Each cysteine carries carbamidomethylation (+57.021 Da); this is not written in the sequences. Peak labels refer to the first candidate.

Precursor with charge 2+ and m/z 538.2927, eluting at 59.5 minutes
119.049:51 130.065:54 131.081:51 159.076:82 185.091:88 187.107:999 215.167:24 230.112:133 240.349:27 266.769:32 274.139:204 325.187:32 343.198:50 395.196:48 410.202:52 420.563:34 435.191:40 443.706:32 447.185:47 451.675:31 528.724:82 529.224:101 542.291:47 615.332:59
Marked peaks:
- y2 +PA, 187.107
- y3 +S, 274.139
- b2 +SA, 159.076
- b3 +A, 230.112
- b4 +L, 343.198
- b6 +QA, 542.291
- b4-H2O, 325.187
- a2, 131.081
- int(SP), 185.091
Peptide call: SAALQAFLSPA (confidence 0.99)
Chemical formula: C49H78N12O15
Error: -0.1 ppm
Share of listed intensity explained: 70%
Bonds covered: 6 of 10
Neutral mass: 1074.571 Da
Specificity: one end was not made by the enzyme
Stretches of unproven order: S1-A2, Q5-A6, F7-L8, P10-A11

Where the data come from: The biological material was derived from Mycolicibacterium smegmatis. Experimental condition: material: cells; genotype: ApeB-FLAG; treatment: anhydrotetracycline induction; dose: 10 ng/mL anhydrotetracycline; time: stationary phase (24 h); medium: Middlebrook 7H9 with 0.2% glycerol and 0.05% Tween 80; extract: anti-FLAG immunoprecipitation eluate. Proteins were digested with trypsin. Acquired on Orbitrap Fusion Lumos with HCD.